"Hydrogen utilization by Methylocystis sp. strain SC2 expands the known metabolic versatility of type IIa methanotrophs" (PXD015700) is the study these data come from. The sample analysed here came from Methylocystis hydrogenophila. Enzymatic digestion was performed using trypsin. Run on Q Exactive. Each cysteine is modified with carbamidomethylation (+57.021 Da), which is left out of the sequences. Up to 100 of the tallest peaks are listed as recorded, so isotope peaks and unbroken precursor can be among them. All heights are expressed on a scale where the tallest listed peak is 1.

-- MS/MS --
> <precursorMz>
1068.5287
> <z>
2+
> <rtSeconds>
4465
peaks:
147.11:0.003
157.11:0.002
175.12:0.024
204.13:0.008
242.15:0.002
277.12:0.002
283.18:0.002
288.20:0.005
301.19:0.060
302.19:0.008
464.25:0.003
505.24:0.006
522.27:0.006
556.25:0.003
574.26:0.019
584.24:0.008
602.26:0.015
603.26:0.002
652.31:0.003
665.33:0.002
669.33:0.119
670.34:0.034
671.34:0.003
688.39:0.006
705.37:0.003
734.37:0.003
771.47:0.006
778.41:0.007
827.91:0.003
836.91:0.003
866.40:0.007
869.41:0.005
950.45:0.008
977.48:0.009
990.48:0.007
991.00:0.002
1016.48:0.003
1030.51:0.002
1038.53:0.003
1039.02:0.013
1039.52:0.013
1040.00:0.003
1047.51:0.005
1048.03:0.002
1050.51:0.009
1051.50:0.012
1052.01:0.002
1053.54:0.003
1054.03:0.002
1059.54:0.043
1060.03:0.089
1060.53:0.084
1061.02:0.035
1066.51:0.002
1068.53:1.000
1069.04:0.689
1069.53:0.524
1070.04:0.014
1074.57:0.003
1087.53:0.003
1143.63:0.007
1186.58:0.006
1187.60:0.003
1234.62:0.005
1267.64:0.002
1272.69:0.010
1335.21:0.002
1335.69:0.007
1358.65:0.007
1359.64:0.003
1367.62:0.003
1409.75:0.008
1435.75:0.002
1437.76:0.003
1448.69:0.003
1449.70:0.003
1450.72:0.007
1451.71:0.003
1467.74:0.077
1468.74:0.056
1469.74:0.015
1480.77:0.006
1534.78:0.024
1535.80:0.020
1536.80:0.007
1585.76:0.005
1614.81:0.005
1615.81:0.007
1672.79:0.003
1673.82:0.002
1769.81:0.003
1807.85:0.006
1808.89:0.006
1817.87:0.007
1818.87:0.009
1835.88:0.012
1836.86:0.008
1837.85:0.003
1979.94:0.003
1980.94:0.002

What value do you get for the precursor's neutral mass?
2135.043 Da, from (m/z − 1.00728) × 2.

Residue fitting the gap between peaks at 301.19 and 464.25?
The difference is 163.06, which corresponds to tyrosine (Y), residue mass 163.06.

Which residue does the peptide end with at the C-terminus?
Lysine, i.e. K.

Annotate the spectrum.
| m/z | ion |
|---|---|
| 147.11 | y1 |
| 204.13 | y2 |
| 301.19 | y3 |
| 464.25 | y4 |
| 665.33 | y6 |
| 778.41 | y7 |
| 950.45 | y9 |
| 1267.64 | y12 |
| 1437.76 | y14 |
| 1534.78 | y15 |
| 277.12 | b2 |
| 602.26 | b5 |
| 869.41 | b8 |
| 1016.48 | b9 |
| 1087.53 | b10 |
| 1186.58 | b11 |
| 1358.65 | b13 |
| 1585.76 | b15 |
| 1672.79 | b16 |
| 836.91 | b16^2 |
| 1835.88 | b17 |
| 283.18 | y3-18 |
| 584.24 | b5-18 |
| 827.91 | b16-18^2 |
| 1817.87 | b17-18 |
| 1818.87 | b17-17 |
| 574.26 | a5 |
| 1059.54 | parent-18^2 |
| 1060.03 | parent-17^2 |
| 1068.53 | parent^2 |
| 302.19 | y3 iso1 |
| 603.26 | b5 iso1 |
| 1060.53 | parent-17^2 iso1 |
| 1061.02 | parent-17^2 iso2 |
| 1069.04 | parent^2 iso1 |
| 1069.53 | parent^2 iso2 |
| 1070.04 | parent^2 iso3 |

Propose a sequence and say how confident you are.
FETSHPGIFAVGDINSYPGK
Match confidence: fairly high, 90%

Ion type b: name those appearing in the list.
b2, b5, b8, b9, b10, b11, b13, b15, b16 and b17.

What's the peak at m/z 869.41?
The peak at m/z 869.41 comes from b8, that is, the first 8 residues (FETSHPGI), charge 1+.

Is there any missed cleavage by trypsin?
No, none.

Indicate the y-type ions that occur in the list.
y1, y2, y3, y4, y6, y7, y9, y12, y14 and y15.